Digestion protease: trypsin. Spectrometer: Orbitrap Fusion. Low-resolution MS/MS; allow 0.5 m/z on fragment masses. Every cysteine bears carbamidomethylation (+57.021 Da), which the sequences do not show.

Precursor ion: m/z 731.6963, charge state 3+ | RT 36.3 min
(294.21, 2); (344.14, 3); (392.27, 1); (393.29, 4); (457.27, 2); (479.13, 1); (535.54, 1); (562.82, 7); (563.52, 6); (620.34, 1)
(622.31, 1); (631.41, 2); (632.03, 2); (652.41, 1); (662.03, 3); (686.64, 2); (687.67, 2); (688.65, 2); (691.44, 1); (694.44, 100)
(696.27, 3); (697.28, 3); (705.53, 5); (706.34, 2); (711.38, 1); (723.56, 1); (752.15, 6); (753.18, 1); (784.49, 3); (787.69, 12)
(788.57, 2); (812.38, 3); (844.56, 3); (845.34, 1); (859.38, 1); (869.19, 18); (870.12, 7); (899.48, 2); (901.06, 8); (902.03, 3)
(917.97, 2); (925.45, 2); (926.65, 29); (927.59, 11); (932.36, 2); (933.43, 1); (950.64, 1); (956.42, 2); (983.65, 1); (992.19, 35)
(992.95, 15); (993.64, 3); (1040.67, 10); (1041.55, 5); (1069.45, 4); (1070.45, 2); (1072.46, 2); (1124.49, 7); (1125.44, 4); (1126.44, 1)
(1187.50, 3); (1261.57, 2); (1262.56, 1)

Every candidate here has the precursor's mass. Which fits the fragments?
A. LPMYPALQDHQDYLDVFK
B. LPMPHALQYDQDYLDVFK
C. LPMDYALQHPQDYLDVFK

Select C (LPMDYALQHPQDYLDVFK). b and y ions matched in the spectrum: 12 for A, 11 for B and 24 for C.

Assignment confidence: confident
Explained peaks: y3+ 393.29 | b4+ 457.27 | y9++ 562.82 | y10++ 631.41 | y17+++ 694.44 | b12-H2O++ 696.27 | b12++ 705.53 | y12++ 752.15 | y6+ 784.49 | y13++ 787.69 | y14++ 869.19 | b15++ 901.06 | y15++ 926.65 | y16++ 992.19 | y17++ 1040.67 | b9+ 1069.45 | b9+ isotope 1070.45 | y9+ 1124.49 | y9+ isotope 1125.44